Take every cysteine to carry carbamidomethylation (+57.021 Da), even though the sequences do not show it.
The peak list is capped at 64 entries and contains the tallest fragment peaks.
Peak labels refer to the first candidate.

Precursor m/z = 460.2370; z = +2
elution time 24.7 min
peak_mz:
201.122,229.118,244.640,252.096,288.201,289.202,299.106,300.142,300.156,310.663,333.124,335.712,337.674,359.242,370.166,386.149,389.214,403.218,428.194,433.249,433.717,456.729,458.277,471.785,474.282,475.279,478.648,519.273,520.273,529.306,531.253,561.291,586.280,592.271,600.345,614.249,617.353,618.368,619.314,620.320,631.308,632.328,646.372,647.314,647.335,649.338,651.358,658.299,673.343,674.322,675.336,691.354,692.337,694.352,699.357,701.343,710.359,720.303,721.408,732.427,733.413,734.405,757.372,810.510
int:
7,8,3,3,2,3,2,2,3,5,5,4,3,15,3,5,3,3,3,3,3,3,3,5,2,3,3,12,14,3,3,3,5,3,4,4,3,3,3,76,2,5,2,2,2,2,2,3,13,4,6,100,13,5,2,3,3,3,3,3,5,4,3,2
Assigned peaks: y2 (288.201), y3 (359.242), y4 (519.273), y5 (620.320), y5^2+ (310.663), y6 (691.354), b2 (229.118), b3 (300.156), y6-H2O (673.343), y6-NH3 (674.322), y6-NH3^2+ (337.674), b6-H2O (614.249), a2 (201.122), int(ATC) (333.124)
Possible peptides:
1. DLATCALR (prob. 0.65)
2. DIATCALR (prob. 0.35)
Observed mass: 918.459 Da

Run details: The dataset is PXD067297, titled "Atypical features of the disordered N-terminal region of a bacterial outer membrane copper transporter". The material is from Caulobacter vibrioides NA1000. The sample: strain: NA1000; medium: PYE. Digestion enzyme: trypsin. Instrument | timsTOF Pro.